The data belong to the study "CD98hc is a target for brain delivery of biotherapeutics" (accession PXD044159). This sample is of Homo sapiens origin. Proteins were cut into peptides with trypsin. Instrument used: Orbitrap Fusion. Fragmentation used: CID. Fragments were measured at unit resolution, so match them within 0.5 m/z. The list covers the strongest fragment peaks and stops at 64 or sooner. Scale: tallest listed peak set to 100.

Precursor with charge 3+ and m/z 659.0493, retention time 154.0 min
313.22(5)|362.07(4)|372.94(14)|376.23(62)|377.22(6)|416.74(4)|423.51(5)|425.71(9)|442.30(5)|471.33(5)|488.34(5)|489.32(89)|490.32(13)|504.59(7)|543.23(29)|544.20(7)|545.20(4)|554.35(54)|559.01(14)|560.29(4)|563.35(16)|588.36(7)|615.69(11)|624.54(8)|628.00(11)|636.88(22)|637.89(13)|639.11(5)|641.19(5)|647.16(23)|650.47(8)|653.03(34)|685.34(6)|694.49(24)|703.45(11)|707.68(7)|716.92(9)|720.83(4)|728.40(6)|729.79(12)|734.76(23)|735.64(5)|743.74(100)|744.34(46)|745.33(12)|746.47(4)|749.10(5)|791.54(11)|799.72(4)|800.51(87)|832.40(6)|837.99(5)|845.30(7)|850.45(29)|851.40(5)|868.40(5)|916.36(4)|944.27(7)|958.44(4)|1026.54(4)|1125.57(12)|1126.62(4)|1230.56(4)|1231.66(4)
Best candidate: [+229.1629]-VLTPPMGTVM[+15.9949]DVLK[+229.1629]
How sure: 99%
Lower-ranked matches: none close
Mods: a TMT 6/10/11-plex tag on the N-terminus, oxidation on M10 and a TMT 6/10/11-plex tag on K14
Elemental formula: C83[13C]8H157N17[15N]2O24S2
Mass error: -2.0 ppm
Matched intensity: 71%
Backbone bonds with an ion: 9 of 13
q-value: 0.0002
Species: Homo sapiens
Precursor neutral mass: 1974.126 Da
Order not fixed by the main ion series: V1-L2, P4-M6, G7-T8
Labelled peaks:
376.23	y1
489.32	y2
588.36	y3
703.45	y4
850.45	y5
425.71	y5 2+
554.35	y8 2+
716.92	y11 2+
442.30	b2
543.23	b3
868.40	b6
1026.54	b8
1125.57	b9
563.35	b9 2+
636.88	b10 2+
694.49	b11 2+
743.74	b12 2+
800.51	b13 2+
471.33	y2-H2O
832.40	y5-H2O
628.00	b10-H2O 2+
734.76	b12-H2O 2+
791.54	b13-H2O 2+
653.03	precursor-H2O 3+
377.22	y1 M+1
490.32	y2 M+1
544.20	b3 M+1
851.40	y5 M+1
1126.62	b9 M+1